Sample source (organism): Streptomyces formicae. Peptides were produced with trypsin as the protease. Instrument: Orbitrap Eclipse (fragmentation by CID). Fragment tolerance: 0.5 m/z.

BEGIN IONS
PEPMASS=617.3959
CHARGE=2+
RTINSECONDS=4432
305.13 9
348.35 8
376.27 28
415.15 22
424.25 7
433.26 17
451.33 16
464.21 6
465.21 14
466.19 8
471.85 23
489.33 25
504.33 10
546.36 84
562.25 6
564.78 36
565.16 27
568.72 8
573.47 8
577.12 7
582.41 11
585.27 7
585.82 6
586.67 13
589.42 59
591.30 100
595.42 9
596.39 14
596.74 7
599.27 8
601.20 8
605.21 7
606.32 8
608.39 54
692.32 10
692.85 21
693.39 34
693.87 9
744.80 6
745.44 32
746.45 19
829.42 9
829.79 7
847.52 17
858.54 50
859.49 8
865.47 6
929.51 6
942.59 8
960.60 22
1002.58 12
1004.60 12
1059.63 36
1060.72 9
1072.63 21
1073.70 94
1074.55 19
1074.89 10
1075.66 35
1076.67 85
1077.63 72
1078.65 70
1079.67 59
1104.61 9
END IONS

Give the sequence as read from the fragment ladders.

The 2+ precursor ion, m/z 617.3959, has neutral mass 1232.777 Da.

b ladder as read from the N-terminus, with a proton (1.007) as the base:
b1 376.27: +375.26 = A with the terminal +304.21
b2 489.33: +113.06 = L/I
b3 546.36: +57.03 = G
b(n) 847.52: +301.16 = a gap, perhaps D + W
b(n) 960.60: +113.08 = L/I
b(n) 1059.63: +99.03 = V
Step from the final b ion to the whole peptide (MH+ - H2O): 156.14 = R

Reading, N- to C-terminus: (+304.21)-ALG<301.16>LVR (unresolved stretches are given as masses). Each L may be isoleucine.

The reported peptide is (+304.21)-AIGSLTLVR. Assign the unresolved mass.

- SLT: calculated 301.164, observed 301.16
Calculated mass 1232.778 Da; observed 1232.777 Da.

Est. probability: 0.99
Assigned peaks: 348.35 -> a1, 376.27 -> b1, 489.33 -> b2, 546.36 -> b3, 608.39 -> precursor-H2O(2+), 745.44 -> y7, 829.42 -> b6-H2O, 847.52 -> b6, 858.54 -> y8, 859.49 -> y8 isotope, 942.59 -> b7-H2O, 960.60 -> b7, 1059.63 -> b8, 1060.72 -> b8 isotope